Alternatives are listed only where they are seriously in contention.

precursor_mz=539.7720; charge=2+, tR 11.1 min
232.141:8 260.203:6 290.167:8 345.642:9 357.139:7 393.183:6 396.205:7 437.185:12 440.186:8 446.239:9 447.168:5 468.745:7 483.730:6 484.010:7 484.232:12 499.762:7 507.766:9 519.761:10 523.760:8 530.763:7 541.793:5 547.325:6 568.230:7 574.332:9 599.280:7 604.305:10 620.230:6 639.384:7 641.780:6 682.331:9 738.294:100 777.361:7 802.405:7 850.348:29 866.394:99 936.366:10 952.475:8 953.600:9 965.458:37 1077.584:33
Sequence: IVKWDRDM[+15.9949]
ID confidence: near certain
PTMs: oxidation on M8
Monoisotopic mass: 1077.5277 Da
Backbone bonds with an ion: 4 of 7
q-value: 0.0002
Taxon: Homo sapiens
Neutral mass: 1077.529 Da
Order not fixed by the main ion series: W4-D5, R6-M8
Fragment ions: 437.185 = y3 | 530.763 = parent-H2O^2+ | 738.294 = y5 | 866.394 = y6 | 965.458 = y7

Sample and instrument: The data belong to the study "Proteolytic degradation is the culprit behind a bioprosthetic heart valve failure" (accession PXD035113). The sample was taken from Homo sapiens. Proteins were cut into peptides with trypsin. Run on maXis.